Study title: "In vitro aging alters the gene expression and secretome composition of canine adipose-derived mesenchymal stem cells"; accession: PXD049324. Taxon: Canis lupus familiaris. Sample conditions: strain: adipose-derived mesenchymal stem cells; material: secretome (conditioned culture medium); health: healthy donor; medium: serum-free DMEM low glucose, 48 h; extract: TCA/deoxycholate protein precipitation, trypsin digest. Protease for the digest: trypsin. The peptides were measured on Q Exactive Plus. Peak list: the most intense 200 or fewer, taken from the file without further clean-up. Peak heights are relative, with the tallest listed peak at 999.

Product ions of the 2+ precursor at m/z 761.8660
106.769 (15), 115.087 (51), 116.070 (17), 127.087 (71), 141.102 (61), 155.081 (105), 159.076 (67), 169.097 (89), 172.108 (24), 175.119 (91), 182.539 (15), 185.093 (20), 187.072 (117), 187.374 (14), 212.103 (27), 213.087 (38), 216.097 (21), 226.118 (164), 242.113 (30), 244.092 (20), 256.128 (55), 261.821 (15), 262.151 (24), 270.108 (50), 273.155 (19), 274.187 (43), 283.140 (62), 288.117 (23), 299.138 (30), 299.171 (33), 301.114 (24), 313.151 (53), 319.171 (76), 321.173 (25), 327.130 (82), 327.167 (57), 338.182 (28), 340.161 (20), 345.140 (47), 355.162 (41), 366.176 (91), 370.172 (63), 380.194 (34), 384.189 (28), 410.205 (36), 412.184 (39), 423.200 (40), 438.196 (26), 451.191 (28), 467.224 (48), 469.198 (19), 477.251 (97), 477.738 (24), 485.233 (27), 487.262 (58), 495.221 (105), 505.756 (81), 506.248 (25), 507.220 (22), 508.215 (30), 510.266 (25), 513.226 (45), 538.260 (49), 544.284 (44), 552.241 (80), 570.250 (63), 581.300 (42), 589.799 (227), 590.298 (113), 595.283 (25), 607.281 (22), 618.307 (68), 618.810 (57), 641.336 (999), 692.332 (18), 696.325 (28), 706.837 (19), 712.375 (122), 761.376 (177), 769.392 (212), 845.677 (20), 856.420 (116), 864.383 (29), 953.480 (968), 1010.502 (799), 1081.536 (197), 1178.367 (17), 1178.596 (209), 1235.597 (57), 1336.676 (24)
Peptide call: GETGPAGPSGAPGPAGSR (very strong)
Calculated mass: 1521.7172 Da
Intensity explained: 82%
Bond coverage: 15 of 17
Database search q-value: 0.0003
Order taken from the database: G1-E2, P14-A15
Peaks accounted for: 127.087 is int(GP-CO); 141.102 is int(PA-CO); 155.081 is int(GP); 159.076 is a(2); 169.097 is int(PA); 175.119 is y(1); 185.093 is int(PS); 187.072 is b(2); 216.097 is int(SGA); 226.118 is int(GPA); 242.113 is int(GPS); 256.128 is int(TGP); 262.151 is y(2); 270.108 is b(3)-H2O; 283.140 is int(GPAG); 288.117 is b(3); 313.151 is int(AGPS); 319.171 is y(3); 327.130 is b(4)-H2O; 327.167 is int(TGPA); 345.140 is b(4); 380.194 is int(PGPAG); 410.205 is int(PAGPS); 467.224 is int(PAGPSG); 477.251 is y(11)^2+; 485.233 is a(6); 487.262 is y(5); 495.221 is b(6)-H2O; 505.756 is y(12)^2+; 513.226 is b(6); 544.284 is y(6); 552.241 is b(7)-H2O; 570.250 is b(7); 589.799 is y(14)^2+; 590.298 is y(14)^2+ isotope; 618.307 is y(15)^2+; 618.810 is y(15)^2+ isotope; 641.336 is y(7); 712.375 is y(8); 769.392 is y(9); 856.420 is y(10); 864.383 is b(11)-H2O; 953.480 is y(11); 1010.502 is y(12); 1081.536 is y(13); 1178.596 is y(14); 1235.597 is y(15); 1336.676 is y(16)